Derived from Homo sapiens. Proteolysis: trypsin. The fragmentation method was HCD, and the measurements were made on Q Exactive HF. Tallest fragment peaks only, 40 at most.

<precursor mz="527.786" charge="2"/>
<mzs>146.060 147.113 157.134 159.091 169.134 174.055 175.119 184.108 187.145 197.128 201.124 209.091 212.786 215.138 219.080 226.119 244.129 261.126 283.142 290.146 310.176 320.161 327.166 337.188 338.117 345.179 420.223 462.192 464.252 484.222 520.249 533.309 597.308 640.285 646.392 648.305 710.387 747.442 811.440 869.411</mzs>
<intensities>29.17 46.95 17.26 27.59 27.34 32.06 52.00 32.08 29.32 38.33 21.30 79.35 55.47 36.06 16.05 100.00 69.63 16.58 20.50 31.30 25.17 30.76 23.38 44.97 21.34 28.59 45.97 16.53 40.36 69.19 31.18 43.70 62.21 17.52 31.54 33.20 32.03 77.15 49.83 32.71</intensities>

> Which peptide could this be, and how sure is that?
DKTIIM[Oxidation]W[Trp->Kynurenin]K
Probability: 90%

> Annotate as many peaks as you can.
147.11 is y1, 159.09 is W immonium, 226.12 is b2-H2O, 244.13 is b2, 320.16 is y2-NH3, 327.17 is b3-H2O, 337.19 is y2, 345.18 is b3, 420.22 is y3-CH4SO, 484.22 is y3, 533.31 is y4-CH4SO, 597.31 is y4, 646.39 is y5-CH4SO, 710.39 is y5, 747.44 is y6-CH4SO, 811.44 is y6

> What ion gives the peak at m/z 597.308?
Peak at m/z 597.308, assigned y4: the last 4 residues (IMWK), charge 1+.

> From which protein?
Small ribosomal subunit protein RACK1 (RACK1, P63244), residues 37 to 44.